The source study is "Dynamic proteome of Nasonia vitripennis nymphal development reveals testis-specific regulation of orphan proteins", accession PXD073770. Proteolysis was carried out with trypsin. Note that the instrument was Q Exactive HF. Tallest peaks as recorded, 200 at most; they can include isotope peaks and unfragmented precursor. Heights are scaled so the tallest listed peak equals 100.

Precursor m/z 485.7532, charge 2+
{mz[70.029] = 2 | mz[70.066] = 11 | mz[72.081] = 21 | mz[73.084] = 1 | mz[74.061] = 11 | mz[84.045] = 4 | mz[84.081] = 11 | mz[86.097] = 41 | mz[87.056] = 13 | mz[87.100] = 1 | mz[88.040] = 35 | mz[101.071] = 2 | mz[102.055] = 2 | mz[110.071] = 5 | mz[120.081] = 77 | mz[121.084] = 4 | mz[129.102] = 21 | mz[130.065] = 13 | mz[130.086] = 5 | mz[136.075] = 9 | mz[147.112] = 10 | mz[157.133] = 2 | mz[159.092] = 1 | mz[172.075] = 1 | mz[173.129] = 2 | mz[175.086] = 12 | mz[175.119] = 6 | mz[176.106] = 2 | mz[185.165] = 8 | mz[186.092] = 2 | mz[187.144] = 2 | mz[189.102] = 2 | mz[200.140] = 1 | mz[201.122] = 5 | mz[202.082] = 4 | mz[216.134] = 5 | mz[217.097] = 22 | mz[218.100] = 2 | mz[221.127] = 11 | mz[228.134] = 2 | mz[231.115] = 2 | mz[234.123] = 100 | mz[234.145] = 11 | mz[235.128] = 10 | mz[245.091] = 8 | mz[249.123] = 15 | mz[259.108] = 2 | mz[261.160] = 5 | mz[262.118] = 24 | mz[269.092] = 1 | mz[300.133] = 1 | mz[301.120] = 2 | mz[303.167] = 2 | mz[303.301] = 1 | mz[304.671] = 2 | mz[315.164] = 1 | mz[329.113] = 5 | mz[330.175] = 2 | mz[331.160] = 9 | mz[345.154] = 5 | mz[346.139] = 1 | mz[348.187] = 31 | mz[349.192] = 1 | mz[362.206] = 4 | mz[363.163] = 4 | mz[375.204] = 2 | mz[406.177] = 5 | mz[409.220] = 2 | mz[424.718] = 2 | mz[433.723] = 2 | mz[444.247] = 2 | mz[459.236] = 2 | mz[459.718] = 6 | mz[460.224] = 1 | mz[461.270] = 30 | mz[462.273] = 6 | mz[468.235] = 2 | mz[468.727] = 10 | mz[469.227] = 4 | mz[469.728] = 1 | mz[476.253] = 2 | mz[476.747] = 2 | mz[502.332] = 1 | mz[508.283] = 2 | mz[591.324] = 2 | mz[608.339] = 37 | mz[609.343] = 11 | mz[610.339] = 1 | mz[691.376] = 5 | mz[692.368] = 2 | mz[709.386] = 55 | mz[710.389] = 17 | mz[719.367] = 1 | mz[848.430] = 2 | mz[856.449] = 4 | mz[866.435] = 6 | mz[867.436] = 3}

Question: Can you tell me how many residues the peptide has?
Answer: It contains 8 residues.

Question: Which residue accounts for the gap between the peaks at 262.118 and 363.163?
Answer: Gap: 101.045 | Match: threonine (T) | Residue mass: 101.048

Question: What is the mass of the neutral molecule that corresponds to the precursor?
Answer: First m/z − 1.00728, then × 2: 969.492 Da.

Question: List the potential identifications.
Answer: {"NFTFLNSK": "99%"}

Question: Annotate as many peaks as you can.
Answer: Imm-T 74.061; Imm-K-NH3 84.081; Imm-L/I 86.097; a1 87.056; Imm-L/I 13C 87.100; Imm-F 120.081; Imm-F 13C 121.084; y1-H2O 129.102; y1-NH3 130.086; y1 147.112; LN-CO internal 200.140; NS internal 202.082; y2-H2O 216.134; FT-CO internal 221.127; LN internal 228.134; a2 234.123; y2 234.145; a2 13C 235.128; b2-NH3 245.091; FT internal 249.123; FL internal 261.160; b2 262.118; y5++ 304.671; LNS internal 315.164; y3-H2O 330.175; y3-NH3 331.160; b3-H2O 345.154; b3-NH3 346.139; y3 348.187; y3 13C 349.192; TFL internal 362.206; b3 363.163; FLN internal 375.204; y4-NH3 444.247; y4 461.270; y4 13C 462.273; prec-H2O++ 476.747; y5 608.339; y5 13C 609.343; y6-H2O 691.376; y6 709.386; y6 13C 710.389; y7 856.449

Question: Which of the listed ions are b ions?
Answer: b2 and b3.